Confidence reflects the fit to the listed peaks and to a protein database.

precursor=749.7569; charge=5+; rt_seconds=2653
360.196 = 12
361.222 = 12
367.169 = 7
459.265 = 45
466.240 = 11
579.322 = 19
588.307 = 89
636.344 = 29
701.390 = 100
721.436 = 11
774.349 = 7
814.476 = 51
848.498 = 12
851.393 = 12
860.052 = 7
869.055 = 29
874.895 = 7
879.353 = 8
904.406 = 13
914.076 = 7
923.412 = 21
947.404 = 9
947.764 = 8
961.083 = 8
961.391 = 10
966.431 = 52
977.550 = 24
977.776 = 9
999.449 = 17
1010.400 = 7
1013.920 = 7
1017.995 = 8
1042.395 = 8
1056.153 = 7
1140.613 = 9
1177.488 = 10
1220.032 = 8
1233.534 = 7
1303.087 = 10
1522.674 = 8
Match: VTQHLGIVGEC[Carbamidomethyl]NVQYALNPESEQYYIIEVNAR with a calcium ion in place of two protons (+37.947 Da); the site is not settled
Reliability: 0.40
Next best: none
Neutral mass: 3743.748 Da
Ions assigned:
- y3, 360.196
- internal-TQH, 367.169
- y4, 459.265
- b4, 466.240
- b5, 579.322
- y5, 588.307
- b6, 636.344
- y6, 701.390
- y7, 814.476
- b8, 848.498
- y14^2, 874.895
- y15-NH3^2, 923.412
- y8, 977.550
- y9, 1140.613
- b23^2, 1303.087
- y12, 1522.674

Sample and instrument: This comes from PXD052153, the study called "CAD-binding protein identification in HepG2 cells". The sample analysed here came from Homo sapiens. The study asks how CAD (trifunctional carbamoyl-phosphate synthase, aspartate transcarbamoylase, dihydroorotase) promotes cancer cell proliferation. FLAG-tagged CAD was affinity-purified from stably expressing HepG2 cells, and co-purifying proteins were identified by tandem mass spectrometry. Sample details: strain: HepG2; material: cell lysate; genotype: stable expression of FLAG-tagged CAD; treatment: pull-down with bait FLAG-CAD; extract: anti-FLAG M2 affinity purification, on-bead tryptic digest. Digest: trypsin. Measured on Q Exactive (HCD).